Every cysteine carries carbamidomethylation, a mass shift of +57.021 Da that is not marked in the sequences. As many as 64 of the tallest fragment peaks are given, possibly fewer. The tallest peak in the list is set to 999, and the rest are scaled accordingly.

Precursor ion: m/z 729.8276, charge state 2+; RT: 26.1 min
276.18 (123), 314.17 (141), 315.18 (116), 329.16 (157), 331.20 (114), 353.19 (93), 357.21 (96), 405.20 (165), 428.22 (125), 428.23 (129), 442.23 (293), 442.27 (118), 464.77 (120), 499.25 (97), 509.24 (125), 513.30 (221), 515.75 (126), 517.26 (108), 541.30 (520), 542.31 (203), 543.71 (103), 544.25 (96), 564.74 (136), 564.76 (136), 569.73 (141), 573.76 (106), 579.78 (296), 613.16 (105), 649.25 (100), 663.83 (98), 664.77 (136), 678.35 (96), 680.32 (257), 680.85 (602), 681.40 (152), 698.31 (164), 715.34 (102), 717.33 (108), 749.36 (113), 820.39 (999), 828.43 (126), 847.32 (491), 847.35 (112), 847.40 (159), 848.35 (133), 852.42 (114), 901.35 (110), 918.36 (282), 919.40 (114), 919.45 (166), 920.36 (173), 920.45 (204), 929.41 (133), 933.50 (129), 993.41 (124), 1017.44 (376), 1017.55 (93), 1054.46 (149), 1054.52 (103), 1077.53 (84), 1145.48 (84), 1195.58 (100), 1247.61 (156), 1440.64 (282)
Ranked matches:
1) IAEQVAS[Phospho]FQEEK	almost certain
PTMs: phosphorylation on S7
Calculated mass: 1457.6439 Da
Explained intensity: 50%
Bond coverage: 6 of 11
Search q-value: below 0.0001
Organism: Homo sapiens
Measured neutral mass: 1457.641 Da
Order not fixed by the main ion series: I1-E3, F8-Q9, E10-K12
Fragment assignments:
314.17: b(3)
405.20: y(3)
428.22: int. AEQV
442.23: b(4)
513.30: a(5)
541.30: b(5)
564.74: y(9)-NH3++
664.77: y(11)-NH3++
680.32: y(5)
680.85: p-H3PO4++
749.36: y(6)-H3PO4
820.39: y(7)-H3PO4
828.43: b(8)-H3PO4
847.32: y(6)
901.35: y(7)-NH3
918.36: y(7)
919.45: y(8)-H3PO4
1017.44: y(8)
1054.46: b(9)
1145.48: y(9)
1247.61: y(11)-H3PO4

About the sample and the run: The sample was taken from Homo sapiens. Sample conditions: strain: HEK293T; material: cell lysate; extract: TiO2 phosphopeptide enrichment. The protease here was trypsin.